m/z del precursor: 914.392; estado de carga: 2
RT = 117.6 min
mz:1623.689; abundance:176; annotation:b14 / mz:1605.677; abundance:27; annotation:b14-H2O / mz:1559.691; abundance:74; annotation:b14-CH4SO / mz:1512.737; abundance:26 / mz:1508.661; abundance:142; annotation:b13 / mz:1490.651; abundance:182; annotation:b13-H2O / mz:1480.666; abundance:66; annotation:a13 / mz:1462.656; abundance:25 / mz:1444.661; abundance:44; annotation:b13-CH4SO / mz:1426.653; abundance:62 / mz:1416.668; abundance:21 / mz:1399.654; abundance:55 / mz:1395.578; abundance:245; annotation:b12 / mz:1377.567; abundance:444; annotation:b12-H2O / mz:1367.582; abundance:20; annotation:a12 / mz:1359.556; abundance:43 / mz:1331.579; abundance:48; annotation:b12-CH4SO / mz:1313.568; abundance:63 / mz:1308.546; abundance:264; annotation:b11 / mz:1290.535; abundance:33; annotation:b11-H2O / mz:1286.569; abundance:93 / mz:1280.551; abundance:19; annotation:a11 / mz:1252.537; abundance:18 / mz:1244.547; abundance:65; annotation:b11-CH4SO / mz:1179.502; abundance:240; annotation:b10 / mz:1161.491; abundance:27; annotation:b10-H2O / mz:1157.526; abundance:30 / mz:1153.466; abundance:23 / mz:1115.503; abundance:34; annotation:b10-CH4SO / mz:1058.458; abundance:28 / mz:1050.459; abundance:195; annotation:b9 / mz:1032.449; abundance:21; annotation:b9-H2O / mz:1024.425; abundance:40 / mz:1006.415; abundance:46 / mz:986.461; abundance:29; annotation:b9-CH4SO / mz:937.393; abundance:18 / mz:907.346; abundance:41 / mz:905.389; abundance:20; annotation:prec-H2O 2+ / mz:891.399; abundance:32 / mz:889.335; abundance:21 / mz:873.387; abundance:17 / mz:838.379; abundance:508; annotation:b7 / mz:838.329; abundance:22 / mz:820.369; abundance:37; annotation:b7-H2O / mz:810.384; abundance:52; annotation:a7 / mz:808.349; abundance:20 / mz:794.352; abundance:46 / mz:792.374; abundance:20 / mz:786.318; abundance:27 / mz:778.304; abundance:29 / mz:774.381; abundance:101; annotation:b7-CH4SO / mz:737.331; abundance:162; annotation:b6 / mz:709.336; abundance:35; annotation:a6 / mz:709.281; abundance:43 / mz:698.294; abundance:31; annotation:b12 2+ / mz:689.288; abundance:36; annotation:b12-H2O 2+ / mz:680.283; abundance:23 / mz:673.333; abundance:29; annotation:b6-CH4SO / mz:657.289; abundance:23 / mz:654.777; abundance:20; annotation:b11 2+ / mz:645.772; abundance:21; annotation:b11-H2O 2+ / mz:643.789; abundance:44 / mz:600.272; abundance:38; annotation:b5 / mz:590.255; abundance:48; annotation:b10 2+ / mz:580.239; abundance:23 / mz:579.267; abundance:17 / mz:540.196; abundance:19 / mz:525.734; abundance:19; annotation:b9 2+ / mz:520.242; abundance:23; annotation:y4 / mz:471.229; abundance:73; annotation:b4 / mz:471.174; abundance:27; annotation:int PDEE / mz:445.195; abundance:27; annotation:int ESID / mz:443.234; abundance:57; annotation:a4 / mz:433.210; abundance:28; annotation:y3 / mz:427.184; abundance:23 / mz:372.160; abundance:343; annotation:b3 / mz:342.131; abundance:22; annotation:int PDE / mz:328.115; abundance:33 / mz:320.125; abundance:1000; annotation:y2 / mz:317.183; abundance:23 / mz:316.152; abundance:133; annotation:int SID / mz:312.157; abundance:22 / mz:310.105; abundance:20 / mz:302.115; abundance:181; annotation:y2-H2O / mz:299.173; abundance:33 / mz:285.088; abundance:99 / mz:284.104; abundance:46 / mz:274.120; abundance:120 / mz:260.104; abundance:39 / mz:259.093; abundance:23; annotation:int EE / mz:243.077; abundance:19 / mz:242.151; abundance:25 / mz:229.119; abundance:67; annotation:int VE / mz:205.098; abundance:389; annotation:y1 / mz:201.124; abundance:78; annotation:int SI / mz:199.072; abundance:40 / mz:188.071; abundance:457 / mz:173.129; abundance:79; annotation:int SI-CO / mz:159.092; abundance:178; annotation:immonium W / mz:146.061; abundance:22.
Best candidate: [Gln->pyro-Glu]-QLM[Oxidation]VEHTPDEESIDW, very strong, 99%
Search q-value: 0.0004 | Protein: Vesicular integral-membrane protein VIP36 (LMAN2, Q12907) | Protein's organism: Homo sapiens
Looks chimeric with: NAGALHYSDEVEIIQGL [z=2] - y3 317.183, b10 1058.458, b11 1157.526, b12 1286.569, b13 1399.654, b14 1512.737

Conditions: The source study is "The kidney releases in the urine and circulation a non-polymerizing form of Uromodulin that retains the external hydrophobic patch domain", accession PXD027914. This one is from Homo sapiens. The sample: method: Orbitrap Fusion Lumos, chymotrypsin digest, EThcD. The digestion used chymotrypsin. Fragmentation | HCD.